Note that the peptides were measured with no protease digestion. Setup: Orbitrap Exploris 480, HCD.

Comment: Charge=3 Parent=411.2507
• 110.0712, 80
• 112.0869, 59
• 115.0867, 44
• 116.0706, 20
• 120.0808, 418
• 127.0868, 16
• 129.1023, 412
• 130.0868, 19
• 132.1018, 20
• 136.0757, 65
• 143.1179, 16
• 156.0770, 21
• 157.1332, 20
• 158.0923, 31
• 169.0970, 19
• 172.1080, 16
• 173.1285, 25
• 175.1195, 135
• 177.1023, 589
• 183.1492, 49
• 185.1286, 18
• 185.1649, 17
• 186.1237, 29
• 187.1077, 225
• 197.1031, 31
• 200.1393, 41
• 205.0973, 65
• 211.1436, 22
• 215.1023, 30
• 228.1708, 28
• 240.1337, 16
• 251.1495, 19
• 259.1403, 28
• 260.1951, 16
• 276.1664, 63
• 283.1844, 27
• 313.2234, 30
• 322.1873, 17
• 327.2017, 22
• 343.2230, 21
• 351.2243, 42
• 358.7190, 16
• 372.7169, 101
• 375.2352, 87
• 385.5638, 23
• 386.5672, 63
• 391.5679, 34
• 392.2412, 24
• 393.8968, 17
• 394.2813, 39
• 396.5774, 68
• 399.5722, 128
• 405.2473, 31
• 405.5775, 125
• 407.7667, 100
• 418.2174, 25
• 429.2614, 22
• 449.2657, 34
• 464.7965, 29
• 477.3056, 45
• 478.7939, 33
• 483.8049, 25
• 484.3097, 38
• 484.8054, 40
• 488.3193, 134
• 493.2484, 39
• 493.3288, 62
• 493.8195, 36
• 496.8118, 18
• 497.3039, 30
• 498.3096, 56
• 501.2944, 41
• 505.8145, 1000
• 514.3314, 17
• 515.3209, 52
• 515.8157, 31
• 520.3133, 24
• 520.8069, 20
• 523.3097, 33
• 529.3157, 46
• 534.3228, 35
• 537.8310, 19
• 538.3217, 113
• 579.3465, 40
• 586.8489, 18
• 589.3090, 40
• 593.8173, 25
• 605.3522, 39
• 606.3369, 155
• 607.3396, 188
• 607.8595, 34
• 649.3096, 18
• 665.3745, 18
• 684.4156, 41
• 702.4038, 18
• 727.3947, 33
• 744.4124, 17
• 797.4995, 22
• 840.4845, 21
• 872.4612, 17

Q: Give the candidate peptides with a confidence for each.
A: GFGRIGRLVTR [confident, 99%]

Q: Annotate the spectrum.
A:
175.12 → y1
276.17 → y2
375.24 → y3
488.32 → y4
351.22 → y6 2+
407.77 → y7 2+
514.33 → y9 2+
343.22 → y9 3+
392.24 → y10 3+
205.10 → b2
418.22 → b4
372.72 → b7 2+
429.26 → b8 2+
478.79 → b9 2+
529.32 → b10 2+
158.09 → y1-NH3
259.14 → y2-NH3
684.42 → y6-NH3
797.50 → y7-NH3
477.31 → y8-NH3 2+
505.81 → y9-NH3 2+
579.35 → y10-NH3 2+
727.39 → b7-NH3
840.48 → b8-NH3
520.31 → b10-H2O 2+
520.81 → b10-NH3 2+
177.10 → a2
405.25 → prec-H2O 3+
405.58 → prec-NH3 3+
112.09 → imm. R-NH3
120.08 → imm. F